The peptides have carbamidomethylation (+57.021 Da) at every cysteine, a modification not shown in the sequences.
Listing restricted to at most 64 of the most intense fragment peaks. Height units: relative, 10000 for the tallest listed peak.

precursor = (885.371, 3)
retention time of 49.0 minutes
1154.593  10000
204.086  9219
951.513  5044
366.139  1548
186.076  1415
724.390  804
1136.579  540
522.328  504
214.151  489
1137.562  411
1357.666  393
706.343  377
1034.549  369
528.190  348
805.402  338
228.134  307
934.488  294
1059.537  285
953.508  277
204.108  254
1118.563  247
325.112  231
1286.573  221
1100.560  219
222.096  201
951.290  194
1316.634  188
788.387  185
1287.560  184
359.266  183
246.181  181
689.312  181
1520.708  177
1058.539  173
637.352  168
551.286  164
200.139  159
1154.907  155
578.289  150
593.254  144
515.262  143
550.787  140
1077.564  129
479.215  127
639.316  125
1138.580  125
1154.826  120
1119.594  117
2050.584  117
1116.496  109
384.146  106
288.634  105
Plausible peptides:
- N[+1702.5813]ISDYLVK (good, 90%)
Mods: an N-glycan of composition HexNAc2Hex8 on N1; Molecular formula: C107H176N12O64; Explained intensity: 82%; Order taken from the database: N1-I2
Fragment matches: 186.076 [HexNAc-H2O], 200.139 [a2], 204.086 [HexNAc], 228.134 [b2], 246.181 [y2], 359.266 [y3], 366.139 [HexHexNAc], 479.215 [int ISDY], 522.328 [y4], 528.190 [Hex2HexNAc], 593.254 [b5], 637.352 [y5], 689.312 [b6-NH3], 706.343 [b6], 724.390 [y6], 788.387 [b7-NH3], 805.402 [b7], 951.513 [Y0], 1154.593 [Y1], 1357.666 [Y2]

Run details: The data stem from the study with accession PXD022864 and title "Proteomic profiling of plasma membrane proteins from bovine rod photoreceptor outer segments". Species in the dataset: Bos taurus and Mus musculus. Recorded for this sample: material: retina serial section; section number: 2. Digestion protease: trypsin. The instrument in this experiment was Q Exactive HF; ions were fragmented by HCD.